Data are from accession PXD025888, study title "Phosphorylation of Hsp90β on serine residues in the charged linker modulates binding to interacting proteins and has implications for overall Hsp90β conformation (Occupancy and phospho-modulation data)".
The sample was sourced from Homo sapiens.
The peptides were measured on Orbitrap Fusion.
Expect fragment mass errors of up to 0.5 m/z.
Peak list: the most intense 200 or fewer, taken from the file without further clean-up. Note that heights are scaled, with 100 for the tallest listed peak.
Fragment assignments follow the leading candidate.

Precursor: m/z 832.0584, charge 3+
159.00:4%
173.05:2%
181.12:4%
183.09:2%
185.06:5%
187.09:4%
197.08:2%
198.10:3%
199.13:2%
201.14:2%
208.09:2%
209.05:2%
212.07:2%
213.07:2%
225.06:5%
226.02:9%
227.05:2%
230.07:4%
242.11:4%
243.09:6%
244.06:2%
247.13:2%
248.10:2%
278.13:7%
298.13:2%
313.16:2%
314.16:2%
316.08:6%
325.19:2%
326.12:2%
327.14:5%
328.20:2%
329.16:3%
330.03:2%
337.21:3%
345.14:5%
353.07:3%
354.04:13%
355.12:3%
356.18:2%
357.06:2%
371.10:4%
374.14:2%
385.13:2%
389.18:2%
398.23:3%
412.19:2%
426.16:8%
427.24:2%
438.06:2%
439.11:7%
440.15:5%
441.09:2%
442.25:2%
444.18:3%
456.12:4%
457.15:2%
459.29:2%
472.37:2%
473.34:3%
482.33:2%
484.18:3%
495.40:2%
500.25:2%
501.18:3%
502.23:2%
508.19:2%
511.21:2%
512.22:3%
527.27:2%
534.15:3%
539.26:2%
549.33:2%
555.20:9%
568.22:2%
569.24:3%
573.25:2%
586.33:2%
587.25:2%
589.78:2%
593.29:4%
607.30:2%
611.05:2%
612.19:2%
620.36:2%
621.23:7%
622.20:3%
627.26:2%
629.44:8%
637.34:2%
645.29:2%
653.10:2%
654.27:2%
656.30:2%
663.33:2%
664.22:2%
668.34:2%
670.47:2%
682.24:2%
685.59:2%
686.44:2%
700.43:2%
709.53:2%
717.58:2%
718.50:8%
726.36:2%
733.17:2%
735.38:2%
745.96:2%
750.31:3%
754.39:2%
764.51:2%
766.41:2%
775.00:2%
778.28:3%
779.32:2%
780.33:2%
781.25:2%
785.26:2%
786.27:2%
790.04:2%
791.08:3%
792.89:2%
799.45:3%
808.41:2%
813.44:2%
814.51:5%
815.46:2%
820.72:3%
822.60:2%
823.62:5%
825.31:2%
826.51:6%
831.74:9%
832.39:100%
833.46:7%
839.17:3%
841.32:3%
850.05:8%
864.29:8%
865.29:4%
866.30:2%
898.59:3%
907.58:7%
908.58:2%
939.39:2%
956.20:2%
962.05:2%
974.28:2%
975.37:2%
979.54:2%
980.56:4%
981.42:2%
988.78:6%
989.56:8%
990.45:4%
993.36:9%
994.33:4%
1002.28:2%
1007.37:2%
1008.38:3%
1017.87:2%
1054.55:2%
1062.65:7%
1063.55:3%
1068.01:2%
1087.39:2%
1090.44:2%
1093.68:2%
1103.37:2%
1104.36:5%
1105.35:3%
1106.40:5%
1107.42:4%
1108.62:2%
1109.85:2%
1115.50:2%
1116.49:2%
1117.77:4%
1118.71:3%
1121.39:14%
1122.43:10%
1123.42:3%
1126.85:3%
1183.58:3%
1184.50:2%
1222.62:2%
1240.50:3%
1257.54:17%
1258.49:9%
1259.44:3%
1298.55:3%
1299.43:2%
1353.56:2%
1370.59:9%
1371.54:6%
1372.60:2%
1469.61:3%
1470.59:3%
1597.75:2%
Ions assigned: y1 +R[Label:13C(6)15N(4)] = 185.06, y2 +E = 314.16, y4 +GY = 534.15, y5 +S = 621.23, y6 +E = 750.31, y7 +N = 864.29, y8 +E = 993.36, y9 +Q = 1121.39, y10 +K[Label:13C(6)15N(2)] = 1257.54, y10(2+) = 629.44, y11 +I = 1370.59, y12 +V = 1469.61, y12(2+) = 735.38, y13 +Q = 1597.75, y13(2+) = 799.45, y14(2+) +T = 850.05, y15(2+) +D = 907.58, y16(2+) +Y = 988.78, y17(2+) +F = 1062.65, y19(2+) +NQ = 1183.58, b2 +QN = 243.09, b3 +Q = 371.10, y8-18 = 975.37, y9-18 = 1103.37, b2-18 = 225.06, b2-17 = 226.02, b3-18 = 353.07, b3-17 = 354.04, b4-17 = 501.18, b6-18 = 778.28, b8-18 = 1007.37, b8-17 = 1008.38, b9-18 = 1106.40, b3-17 M+1 = 355.12, y5 M+1 = 622.20, b6-18 M+1 = 779.32, y7 M+1 = 865.29, y8 M+1 = 994.33, y9 M+1 = 1122.43, y10 M+1 = 1258.49, y11 M+1 = 1371.54, y12 M+1 = 1470.59
ID: QNQFYDTQVIK[Label:13C(6)15N(2)]QENESGYER[Label:13C(6)15N(4)] - 0.99
Theoretical neutral mass: 2493.1527 Da; Share of listed intensity explained: 31%; Protein's organism: Homo sapiens; Precursor neutral mass: 2493.153 Da